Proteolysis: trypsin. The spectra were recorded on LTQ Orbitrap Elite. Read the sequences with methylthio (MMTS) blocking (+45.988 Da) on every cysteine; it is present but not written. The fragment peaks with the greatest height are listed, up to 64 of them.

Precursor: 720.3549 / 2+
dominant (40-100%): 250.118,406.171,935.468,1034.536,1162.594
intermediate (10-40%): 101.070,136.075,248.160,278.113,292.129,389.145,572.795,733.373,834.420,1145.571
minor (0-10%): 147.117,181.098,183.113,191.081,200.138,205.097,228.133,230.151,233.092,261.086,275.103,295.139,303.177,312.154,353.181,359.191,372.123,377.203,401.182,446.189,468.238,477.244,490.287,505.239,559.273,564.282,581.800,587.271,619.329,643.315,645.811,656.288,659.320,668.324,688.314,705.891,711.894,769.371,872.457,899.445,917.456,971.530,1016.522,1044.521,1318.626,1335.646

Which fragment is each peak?
248.160 = y2 | 377.203 = y3 | 490.287 = y4 | 619.329 = y5 | 733.373 = y6 | 834.420 = y7 | 935.468 = y8 | 468.238 = y8++ | 1034.536 = y9 | 1162.594 = y10 | 581.800 = y10++ | 278.113 = b2 | 406.171 = b3 | 505.239 = b4 | 230.151 = y2-H2O | 359.191 = y3-H2O | 917.456 = y8-H2O | 1016.522 = y9-H2O | 1145.571 = y10-NH3 | 572.795 = y10-H2O++ | 261.086 = b2-NH3 | 389.145 = b3-NH3 | 250.118 = a2 | 477.244 = a4 | 200.138 = QV-CO internal | 228.133 = QV internal | 292.129 = YQ internal | 446.189 = TTNE internal | 101.070 = Q immonium | 136.075 = Y immonium

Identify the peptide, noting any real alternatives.
NYQVTTNELETK
Probability correct: 99%
Next best: n/a

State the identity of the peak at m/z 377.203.
m/z 377.203 is identified as y3, representing the last 3 residues (ETK), charge 1+.

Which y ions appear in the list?
y2, y3, y4, y5, y6, y7, y8, y9 and y10.

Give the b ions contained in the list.
b2, b3 and b4.